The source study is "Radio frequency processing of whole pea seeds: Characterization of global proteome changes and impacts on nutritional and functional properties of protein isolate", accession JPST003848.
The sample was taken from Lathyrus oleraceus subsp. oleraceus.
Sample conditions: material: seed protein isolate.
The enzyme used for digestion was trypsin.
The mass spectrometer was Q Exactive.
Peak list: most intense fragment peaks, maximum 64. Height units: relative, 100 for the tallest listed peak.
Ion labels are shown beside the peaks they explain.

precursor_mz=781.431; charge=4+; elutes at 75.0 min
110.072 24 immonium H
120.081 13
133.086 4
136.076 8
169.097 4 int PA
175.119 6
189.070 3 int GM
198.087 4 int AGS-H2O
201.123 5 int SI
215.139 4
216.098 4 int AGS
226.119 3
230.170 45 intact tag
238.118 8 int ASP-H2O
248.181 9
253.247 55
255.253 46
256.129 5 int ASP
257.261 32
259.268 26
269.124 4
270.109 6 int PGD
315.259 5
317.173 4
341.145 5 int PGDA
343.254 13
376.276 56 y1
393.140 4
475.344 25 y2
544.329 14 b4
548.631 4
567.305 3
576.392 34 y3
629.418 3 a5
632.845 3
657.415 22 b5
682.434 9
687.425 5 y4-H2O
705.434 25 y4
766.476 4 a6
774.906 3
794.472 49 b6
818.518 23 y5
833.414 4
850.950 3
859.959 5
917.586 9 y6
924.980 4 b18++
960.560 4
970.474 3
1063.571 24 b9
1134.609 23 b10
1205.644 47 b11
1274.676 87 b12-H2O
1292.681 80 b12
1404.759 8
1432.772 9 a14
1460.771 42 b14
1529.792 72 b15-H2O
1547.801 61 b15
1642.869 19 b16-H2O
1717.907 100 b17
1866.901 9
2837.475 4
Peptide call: [TMT6plex]-VAGSIHPGDAASPASLGMAAGSAVLETVK[TMT6plex]
Confidence in the match: 0.99
Mods: a TMT 6/10/11-plex tag on the N-terminus and a TMT 6/10/11-plex tag on K29
Molecular formula: C130[13C]8H230N34[15N]2O43S
Calculated monoisotopic mass: 3121.6847 Da
Share of listed intensity explained: 76%
From protein: Monothiol glutaredoxin-S17 (KIW84_072936, A0A9D4VMA8)
Position in protein: 105-133
Species: Pisum sativum
Precursor neutral mass: 3121.695 Da